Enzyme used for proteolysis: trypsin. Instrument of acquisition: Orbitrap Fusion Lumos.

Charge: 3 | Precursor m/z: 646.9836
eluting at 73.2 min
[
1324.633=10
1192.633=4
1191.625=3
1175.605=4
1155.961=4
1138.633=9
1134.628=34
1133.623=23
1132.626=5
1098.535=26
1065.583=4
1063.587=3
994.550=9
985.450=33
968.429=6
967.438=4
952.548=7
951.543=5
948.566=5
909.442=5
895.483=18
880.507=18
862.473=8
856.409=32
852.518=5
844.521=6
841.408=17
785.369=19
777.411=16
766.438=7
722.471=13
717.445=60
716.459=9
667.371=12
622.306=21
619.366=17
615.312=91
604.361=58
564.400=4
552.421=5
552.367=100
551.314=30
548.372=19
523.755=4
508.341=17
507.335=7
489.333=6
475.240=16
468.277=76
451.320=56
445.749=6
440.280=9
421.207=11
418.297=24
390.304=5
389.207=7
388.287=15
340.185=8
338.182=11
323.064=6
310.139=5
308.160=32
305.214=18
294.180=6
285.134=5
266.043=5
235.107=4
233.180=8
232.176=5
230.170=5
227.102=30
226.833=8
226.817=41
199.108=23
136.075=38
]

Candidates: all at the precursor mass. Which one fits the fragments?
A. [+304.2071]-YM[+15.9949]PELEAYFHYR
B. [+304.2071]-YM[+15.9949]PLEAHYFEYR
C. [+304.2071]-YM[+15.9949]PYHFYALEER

A, that is, [+304.2071]-YM[+15.9949]PELEAYFHYR.

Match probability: 0.99
Annotated peaks: 615.312: b2, 468.277: b1, 136.075: imm. Y, 985.450: y7, 856.409: y6, 551.314: b2-CH4SO, 1098.535: y8, 622.306: y4, 785.369: y5, 305.214: intact tag, 841.408: b4, 475.240: y3, 777.411: b4-CH4SO, 338.182: y2, 1324.633: y10, 440.280: a1, 340.185: int(PEL), 968.429: y7-NH3, 967.438: y7-H2O